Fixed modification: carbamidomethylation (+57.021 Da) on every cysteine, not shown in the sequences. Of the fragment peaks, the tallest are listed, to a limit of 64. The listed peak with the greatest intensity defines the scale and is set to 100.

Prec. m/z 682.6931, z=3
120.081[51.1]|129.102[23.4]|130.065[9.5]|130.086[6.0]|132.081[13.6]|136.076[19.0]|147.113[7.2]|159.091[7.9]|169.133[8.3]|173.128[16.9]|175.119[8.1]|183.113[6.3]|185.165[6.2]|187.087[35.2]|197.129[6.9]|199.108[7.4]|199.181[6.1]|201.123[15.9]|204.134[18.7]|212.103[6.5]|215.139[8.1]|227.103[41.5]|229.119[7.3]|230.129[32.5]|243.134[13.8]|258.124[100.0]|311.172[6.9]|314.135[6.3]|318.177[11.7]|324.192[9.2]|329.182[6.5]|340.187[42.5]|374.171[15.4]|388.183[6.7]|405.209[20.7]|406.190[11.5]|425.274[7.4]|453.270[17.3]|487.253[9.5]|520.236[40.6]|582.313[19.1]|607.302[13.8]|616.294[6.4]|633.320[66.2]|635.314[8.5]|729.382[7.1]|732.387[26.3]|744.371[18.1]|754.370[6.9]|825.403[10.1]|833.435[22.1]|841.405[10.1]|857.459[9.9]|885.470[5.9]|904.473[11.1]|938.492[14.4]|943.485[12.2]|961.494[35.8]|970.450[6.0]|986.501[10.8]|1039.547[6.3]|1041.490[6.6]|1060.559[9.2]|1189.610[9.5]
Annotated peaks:
immonium F 120.081
y1-H2O 129.102
y1-NH3 130.086
y1 147.113
immonium W 159.091
TV-CO internal 173.128
TV-H2O internal 183.113
PE-CO internal 199.108
TV internal 201.123
y2 204.134
EI-CO internal 215.139
PE internal 227.103
EV internal 229.119
a2 230.129
EI internal 243.134
b2 258.124
y3 318.177
VGAT internal 329.182
PEI internal 340.187
FPE internal 374.171
y4-NH3 388.183
y4 405.209
PEII internal 453.270
FPEI internal 487.253
y5 520.236
PEIIE internal 582.313
y6-NH3 616.294
y6 633.320
y7 732.387
b6 744.371
y8 833.435
b7 857.459
y9 904.473
y10-H2O 943.485
y10 961.494
b8 986.501
y11 1060.559
y12 1189.610
First choice: AWFPEIIEVGATVLDSNGK
Estimated probability: 99%
Mods: none; Chemical formula: C94H144N22O29; Calculated monoisotopic mass: 2045.0470 Da; Error: +5.1 ppm; Intensity explained: 76%; Cleavages seen: 14 of 18; Residues the ladder does not order: A1-W2, F3-I6

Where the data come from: Proteolysis was carried out with trypsin. For these measurements the instrument was Orbitrap Exploris 480 and fragmentation was done by HCD.